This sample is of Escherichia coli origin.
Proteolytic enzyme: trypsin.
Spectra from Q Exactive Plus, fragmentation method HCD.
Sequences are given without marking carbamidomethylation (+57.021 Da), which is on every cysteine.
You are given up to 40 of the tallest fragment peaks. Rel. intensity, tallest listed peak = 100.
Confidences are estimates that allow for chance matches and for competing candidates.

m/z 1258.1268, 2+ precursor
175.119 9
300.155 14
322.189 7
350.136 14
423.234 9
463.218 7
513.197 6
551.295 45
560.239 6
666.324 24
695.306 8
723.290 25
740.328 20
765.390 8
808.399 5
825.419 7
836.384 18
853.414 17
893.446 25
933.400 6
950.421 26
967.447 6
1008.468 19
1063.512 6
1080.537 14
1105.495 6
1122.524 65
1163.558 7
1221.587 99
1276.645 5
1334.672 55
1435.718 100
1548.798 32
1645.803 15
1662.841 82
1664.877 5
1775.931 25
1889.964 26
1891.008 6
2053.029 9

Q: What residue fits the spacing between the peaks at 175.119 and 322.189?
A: That is a gap of 147.070, so it matches phenylalanine (F) (residue mass 147.068).

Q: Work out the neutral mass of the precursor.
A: The neutral mass is 2514.239 Da, from (m/z − 1.00728) × 2.

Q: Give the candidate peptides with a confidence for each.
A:
1) IGEYYNLNLTIVNDQVDQTFR - 99%

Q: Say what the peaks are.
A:
175.119	y1
322.189	y2
423.234	y3
551.295	y4
666.324	y5
765.390	y6
893.446	y7
1008.468	y8
1122.524	y9
1221.587	y10
1334.672	y11
1435.718	y12
1548.798	y13
1662.841	y14
1775.931	y15
1889.964	y16
2053.029	y17
300.155	b3
463.218	b4
740.328	b6
853.414	b7
967.447	b8
1080.537	b9
1105.495	y9-NH3
1645.803	y14-NH3
723.290	b6-NH3
836.384	b7-NH3
950.421	b8-NH3
1063.512	b9-NH3
1163.558	b10-H2O
1276.645	b11-H2O
825.419	a7
350.136	internal GEY
513.197	internal GEYY

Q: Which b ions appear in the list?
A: b3, b4, b6, b7, b8 and b9.

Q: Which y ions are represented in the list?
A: y1, y2, y3, y4, y5, y6, y7, y8, y9, y10, y11, y12, y13, y14, y15, y16 and y17.

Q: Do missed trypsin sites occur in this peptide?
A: Missed sites: 0.